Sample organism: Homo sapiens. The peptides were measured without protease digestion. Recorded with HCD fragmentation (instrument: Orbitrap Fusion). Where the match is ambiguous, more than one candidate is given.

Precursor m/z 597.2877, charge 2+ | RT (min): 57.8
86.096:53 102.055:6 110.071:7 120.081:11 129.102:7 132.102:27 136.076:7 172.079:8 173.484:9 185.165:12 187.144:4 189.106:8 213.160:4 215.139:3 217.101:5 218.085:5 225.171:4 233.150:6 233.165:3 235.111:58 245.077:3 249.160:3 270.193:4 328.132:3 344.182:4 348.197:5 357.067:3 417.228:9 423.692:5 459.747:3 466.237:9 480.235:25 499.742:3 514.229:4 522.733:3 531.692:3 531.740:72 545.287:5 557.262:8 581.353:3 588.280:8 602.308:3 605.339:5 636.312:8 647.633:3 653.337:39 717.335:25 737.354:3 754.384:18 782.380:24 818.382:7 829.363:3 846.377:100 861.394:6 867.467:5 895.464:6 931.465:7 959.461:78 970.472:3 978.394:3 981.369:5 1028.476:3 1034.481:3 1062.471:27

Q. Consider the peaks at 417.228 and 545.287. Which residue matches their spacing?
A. The gap is 128.059, which matches glutamine (Q), residue mass 128.059.

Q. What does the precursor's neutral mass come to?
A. It comes to 1192.561 Da, via (m/z − 1.00728) × 2.

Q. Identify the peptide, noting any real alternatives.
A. RLM[Oxidation]QGDEICL - 0.99

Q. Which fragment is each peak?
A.
imm(L/I)	86.096
imm(E)	102.055
y1	132.102
y2-18	217.101
y2	235.111
DE internal	245.077
b2	270.193
y3	348.197
b3	417.228
b7(2+)	423.692
b8(2+)	480.235
b9-18(2+)	522.733
b9(2+)	531.740
b4	545.287
p-18(2+)	588.280
b5	602.308
b6-64	653.337
b6	717.335
b7-64	782.380
a7	818.382
b7	846.377
b8-64	895.464
a8	931.465
b8	959.461
a9	1034.481
b9	1062.471

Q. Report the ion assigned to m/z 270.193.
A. Peak at m/z 270.193, assigned b2: the first 2 residues (RL), charge 1+.

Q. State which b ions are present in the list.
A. b2, b3, b4, b5, b6, b7, b8 and b9.

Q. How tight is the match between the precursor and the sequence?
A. The m/z calculates to 597.2863, so the error is +2.4 ppm.